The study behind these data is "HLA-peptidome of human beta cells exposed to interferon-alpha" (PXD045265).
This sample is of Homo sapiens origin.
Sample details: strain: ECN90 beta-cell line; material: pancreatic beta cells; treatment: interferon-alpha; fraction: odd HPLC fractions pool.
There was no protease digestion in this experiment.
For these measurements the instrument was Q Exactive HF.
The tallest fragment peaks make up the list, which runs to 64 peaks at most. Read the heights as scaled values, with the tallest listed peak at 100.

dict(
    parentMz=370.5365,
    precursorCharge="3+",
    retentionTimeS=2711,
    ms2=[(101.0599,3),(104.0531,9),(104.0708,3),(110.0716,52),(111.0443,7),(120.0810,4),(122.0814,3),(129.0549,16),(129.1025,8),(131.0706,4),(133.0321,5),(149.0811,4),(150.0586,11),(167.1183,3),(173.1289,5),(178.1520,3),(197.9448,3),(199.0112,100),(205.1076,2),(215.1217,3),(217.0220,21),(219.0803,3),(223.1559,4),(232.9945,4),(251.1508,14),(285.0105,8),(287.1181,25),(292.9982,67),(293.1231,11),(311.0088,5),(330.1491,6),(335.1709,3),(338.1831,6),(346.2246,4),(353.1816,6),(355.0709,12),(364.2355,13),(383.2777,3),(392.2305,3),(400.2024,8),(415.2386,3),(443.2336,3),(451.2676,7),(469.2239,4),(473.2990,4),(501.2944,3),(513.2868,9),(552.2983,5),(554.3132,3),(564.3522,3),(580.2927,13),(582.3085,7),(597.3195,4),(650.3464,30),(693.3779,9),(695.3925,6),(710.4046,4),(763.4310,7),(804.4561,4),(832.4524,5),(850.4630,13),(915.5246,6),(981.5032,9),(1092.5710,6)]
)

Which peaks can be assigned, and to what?
ion	m/z
y1+	150.0586
y2+	287.1181
y3+	400.2024
y4+	513.2868
y5+	650.3464
y6+	763.4310
y7+	850.4630
y8+	981.5032
b5+	597.3195
b6+	710.4046
y7-H2O+	832.4524
b3-NH3+	330.1491
b4-NH3+	443.2336
b5-NH3+	580.2927
b6-NH3+	693.3779
internal SIH	338.1831
internal IHL	364.2355
internal SIHL	451.2676
internal MSIH	469.2239
internal HLIH	501.2944
M immonium	104.0531
H immonium	110.0716

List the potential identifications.
KMSIHLIHM 99%